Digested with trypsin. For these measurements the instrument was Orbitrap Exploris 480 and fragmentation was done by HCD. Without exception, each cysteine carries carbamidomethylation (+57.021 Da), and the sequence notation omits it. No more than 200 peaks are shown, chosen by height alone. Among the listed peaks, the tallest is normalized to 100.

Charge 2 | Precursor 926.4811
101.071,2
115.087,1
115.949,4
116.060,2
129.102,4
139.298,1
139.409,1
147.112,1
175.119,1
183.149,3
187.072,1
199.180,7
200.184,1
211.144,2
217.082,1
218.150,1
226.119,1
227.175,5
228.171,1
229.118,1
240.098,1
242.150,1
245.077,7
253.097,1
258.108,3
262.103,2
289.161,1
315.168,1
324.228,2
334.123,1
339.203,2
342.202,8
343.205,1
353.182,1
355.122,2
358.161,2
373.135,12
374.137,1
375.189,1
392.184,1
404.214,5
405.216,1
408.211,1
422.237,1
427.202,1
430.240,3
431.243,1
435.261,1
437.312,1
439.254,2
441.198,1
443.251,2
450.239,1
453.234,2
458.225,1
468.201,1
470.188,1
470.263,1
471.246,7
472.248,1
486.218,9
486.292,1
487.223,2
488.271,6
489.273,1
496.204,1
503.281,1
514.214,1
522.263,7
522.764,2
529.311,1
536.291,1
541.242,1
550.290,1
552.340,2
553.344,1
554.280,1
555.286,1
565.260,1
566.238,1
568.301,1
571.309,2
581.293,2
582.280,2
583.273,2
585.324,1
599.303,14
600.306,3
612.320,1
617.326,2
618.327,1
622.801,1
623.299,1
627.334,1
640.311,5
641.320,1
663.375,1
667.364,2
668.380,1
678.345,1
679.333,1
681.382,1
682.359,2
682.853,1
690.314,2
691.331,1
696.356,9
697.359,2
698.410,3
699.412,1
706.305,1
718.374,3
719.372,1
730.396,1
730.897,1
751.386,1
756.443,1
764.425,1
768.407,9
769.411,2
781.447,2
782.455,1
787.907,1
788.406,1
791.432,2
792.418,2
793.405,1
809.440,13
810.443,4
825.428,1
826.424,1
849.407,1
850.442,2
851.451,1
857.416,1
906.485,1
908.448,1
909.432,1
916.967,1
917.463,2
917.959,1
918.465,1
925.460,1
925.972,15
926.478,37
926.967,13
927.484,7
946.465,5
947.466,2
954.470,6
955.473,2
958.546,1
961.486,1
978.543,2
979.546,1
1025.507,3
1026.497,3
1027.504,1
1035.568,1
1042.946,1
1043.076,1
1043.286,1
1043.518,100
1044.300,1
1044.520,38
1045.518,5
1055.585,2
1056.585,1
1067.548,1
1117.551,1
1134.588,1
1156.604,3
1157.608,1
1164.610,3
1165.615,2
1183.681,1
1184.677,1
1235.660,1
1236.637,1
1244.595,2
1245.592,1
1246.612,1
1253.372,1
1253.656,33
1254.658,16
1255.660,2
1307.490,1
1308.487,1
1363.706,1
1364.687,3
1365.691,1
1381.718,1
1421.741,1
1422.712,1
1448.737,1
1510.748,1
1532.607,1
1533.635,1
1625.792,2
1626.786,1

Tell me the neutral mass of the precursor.
1850.948 Da, calculated as (m/z − 1.00728) × 2.

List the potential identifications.
#1 LLDEQPIPPMTNVKGEA [99%]

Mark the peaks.
101.071 immonium Q | 183.149 internal PI-CO | 187.072 internal GE | 199.180 a(2) | 200.184 a(2) isotope | 211.144 internal PI | 217.082 internal DE-CO | 226.119 internal QP | 227.175 b(2) | 228.171 internal VK | 229.118 internal LD | 245.077 internal DE | 258.108 y(3)-H2O | 315.168 internal TNV | 339.203 internal QPI | 342.202 b(3) | 343.205 b(3) isotope | 355.122 internal DEQ-H2O | 358.161 internal LDE | 373.135 internal DEQ | 374.137 internal DEQ isotope | 404.214 y(4) | 405.216 y(4) isotope | 427.202 internal PPMT | 443.251 a(4) | 453.234 b(4)-H2O | 470.188 internal DEQP | 471.246 b(4) | 472.248 b(4) isotope | 486.218 internal LDEQ | 487.223 internal LDEQ isotope | 503.281 y(5) | 522.263 y(10)^2 | 522.764 y(10)^2 isotope | 536.291 internal PIPPM | 541.242 internal PPMTN | 571.309 a(5) | 581.293 b(5)-H2O | 582.280 b(5)-NH3 | 599.303 b(5) | 600.306 b(5) isotope | 617.326 y(6) | 618.327 y(6) isotope | 627.334 y(12)^2 | 640.311 internal PPMTNV | 641.320 internal PPMTNV isotope | 678.345 b(6)-H2O | 679.333 b(6)-NH3 | 682.359 y(13)-H2O^2 | 696.356 b(6) | 697.359 b(6) isotope | 718.374 y(7) | 719.372 y(7) isotope | 781.447 a(7) | 782.455 a(7) isotope | 791.432 b(7)-H2O | 792.418 b(7)-NH3 | 809.440 b(7) | 810.443 b(7) isotope | 849.407 y(8) | 906.485 b(8) | 926.478 p^2 | 946.465 y(9) | 947.466 y(9) isotope | 1025.507 y(10)-H2O | 1026.497 y(10)-NH3 | 1027.504 y(10)-NH3 isotope | 1043.518 y(10) | 1044.520 y(10) isotope | 1045.518 y(10) 2nd isotope | 1117.551 b(10)-NH3 | 1134.588 b(10) | 1156.604 y(11) | 1157.608 y(11) isotope | 1236.637 y(12)-NH3 | 1253.656 y(12) | 1254.658 y(12) isotope | 1255.660 y(12) 2nd isotope | 1363.706 y(13)-H2O | 1364.687 y(13)-NH3 | 1365.691 y(13)-NH3 isotope | 1381.718 y(13) | 1448.737 b(13) | 1510.748 y(14) | 1625.792 y(15) | 1626.786 y(15) isotope

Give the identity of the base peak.
The signal at m/z 1043.518 corresponds to y(10), namely the last 10 residues (PPMTNVKGEA), charge 1+.

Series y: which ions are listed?
y4, y5, y6, y7, y8, y9, y10, y11, y12, y13, y14 and y15.

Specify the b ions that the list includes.
b2, b3, b4, b5, b6, b7, b8, b10 and b13.